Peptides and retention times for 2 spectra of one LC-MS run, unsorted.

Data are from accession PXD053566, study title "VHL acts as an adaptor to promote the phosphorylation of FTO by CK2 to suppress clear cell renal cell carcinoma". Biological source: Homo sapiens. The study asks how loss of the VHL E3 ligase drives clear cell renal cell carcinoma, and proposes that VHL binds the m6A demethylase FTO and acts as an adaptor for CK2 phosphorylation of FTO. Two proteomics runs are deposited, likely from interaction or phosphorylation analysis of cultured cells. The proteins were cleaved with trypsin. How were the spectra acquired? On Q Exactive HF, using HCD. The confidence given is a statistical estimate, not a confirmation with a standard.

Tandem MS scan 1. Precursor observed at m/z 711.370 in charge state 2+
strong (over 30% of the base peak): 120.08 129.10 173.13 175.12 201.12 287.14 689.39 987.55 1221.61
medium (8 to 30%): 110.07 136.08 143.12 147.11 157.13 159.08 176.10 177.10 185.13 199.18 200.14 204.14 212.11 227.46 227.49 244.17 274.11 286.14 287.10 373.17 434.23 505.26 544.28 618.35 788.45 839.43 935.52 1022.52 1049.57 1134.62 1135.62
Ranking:
#1 TVD[Carbamidomethyl]NFVALATGEK	90%
Marked peaks:
- 120.08: Imm-F
- 129.10: y1-H2O
- 147.11: y1
- 157.13: int(AL-CO)
- 159.08: int(TG)
- 173.13: a2
- 185.13: int(AL)
- 201.12: b2
- 287.10: int(D[Carbamidomethyl]N)
- 373.17: b3
- 434.23: y4
- 505.26: y5
- 618.35: y6
- 689.39: y7
- 788.45: y8
- 935.52: y9
- 1049.57: y10
- 1221.61: y11
RT: 22.9 min

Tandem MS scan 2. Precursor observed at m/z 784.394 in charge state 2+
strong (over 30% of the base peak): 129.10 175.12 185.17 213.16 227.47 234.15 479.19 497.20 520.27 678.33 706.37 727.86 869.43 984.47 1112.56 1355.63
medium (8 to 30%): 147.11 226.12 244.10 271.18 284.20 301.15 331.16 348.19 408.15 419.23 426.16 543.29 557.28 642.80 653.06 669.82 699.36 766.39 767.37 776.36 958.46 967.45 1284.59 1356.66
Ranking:
#1 IVAD[Carbamidomethyl]KDYSVTANSK	90%
Marked peaks:
- 129.10: y1-H2O
- 147.11: y1
- 185.17: a2
- 213.16: b2
- 234.15: y2
- 284.20: b3
- 301.15: int(D[Carbamidomethyl]K)
- 331.16: y3-NH3
- 348.19: y3
- 419.23: y4
- 520.27: y5
- 642.80: y11 2+
- 678.33: y12 2+
- 699.36: b6
- 706.37: y7
- 727.86: y13 2+
- 869.43: y8
- 967.45: y9-NH3
- 984.47: y9
- 1112.56: y10
- 1284.59: y11
- 1355.63: y12
RT: 11.9 min